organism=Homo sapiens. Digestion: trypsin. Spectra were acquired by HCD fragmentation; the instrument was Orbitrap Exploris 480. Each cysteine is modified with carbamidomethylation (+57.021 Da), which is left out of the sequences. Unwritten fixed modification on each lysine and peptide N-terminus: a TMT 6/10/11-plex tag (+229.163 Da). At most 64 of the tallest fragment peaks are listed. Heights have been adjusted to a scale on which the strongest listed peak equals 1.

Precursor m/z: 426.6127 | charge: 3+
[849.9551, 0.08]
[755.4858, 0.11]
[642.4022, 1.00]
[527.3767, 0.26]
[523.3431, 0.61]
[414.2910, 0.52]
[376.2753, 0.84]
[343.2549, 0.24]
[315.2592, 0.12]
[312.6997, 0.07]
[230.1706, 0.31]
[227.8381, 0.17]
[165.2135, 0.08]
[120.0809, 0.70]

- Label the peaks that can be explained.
  376.2753 -> y1 +K, 523.3431 -> y2 +F, 343.2549 -> b1 +I, 414.2910 -> b2 +A, 527.3767 -> b3 +I, 642.4022 -> b4 +D, 755.4858 -> b5 +L, 315.2592 -> a1, 120.0809 -> F immonium, 230.1706 -> tag ion

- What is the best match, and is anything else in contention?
  IAIDLFK
Chance of being right: 99%

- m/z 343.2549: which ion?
  m/z 343.2549 = b1; the first residue (I), charge 1+.

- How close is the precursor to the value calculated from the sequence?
  With a calculated m/z of 426.6126, the error comes to +0.2 ppm.

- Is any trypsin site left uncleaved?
  No site was missed.

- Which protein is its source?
  Heparin cofactor 2 (SERPIND1, P05546), residues 432 to 438.